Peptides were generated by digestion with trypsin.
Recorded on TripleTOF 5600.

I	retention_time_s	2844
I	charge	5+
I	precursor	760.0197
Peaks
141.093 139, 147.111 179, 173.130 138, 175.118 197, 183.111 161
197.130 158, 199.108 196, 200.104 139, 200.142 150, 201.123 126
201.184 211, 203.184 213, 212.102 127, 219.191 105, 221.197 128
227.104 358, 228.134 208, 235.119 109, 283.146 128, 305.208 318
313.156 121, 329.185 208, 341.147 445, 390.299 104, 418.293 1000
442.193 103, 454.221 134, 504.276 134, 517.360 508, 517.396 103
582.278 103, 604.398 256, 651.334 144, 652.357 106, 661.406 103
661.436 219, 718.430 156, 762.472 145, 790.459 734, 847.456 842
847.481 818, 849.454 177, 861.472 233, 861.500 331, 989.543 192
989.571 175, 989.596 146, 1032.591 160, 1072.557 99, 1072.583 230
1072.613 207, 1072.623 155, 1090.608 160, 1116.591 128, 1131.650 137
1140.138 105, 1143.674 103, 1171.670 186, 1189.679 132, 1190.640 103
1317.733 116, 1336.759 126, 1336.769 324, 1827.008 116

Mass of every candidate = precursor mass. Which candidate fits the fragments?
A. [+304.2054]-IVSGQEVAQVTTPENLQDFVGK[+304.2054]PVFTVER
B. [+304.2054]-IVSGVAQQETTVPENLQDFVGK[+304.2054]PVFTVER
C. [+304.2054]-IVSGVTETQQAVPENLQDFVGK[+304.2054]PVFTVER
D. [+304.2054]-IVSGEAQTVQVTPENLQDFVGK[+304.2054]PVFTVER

Answer: D ([+304.2054]-IVSGEAQTVQVTPENLQDFVGK[+304.2054]PVFTVER). Ion matches (b and y): 12 for A, 12 for B, 11 for C and 18 for D.

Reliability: 0.99
Fragment annotation:
418.293	b1
847.456	y7
790.459	b5
517.360	b2
227.104	int PE
861.500	b6
1336.769	y9
604.398	b3
1072.583	b8-H2O
228.134	int VQ
175.118	y1
199.108	int TP
1171.670	b9-H2O
989.571	b7
183.111	int TV-H2O
1090.608	b8
197.130	int PV
718.430	y10++
651.334	y5
200.104	int AQ
173.130	int TV-CO
504.276	y4
1189.679	b9
201.123	int TV
1317.733	b10
1140.138	y17++
390.299	a1
442.193	int TPEN
661.406	b4
1190.640	y18++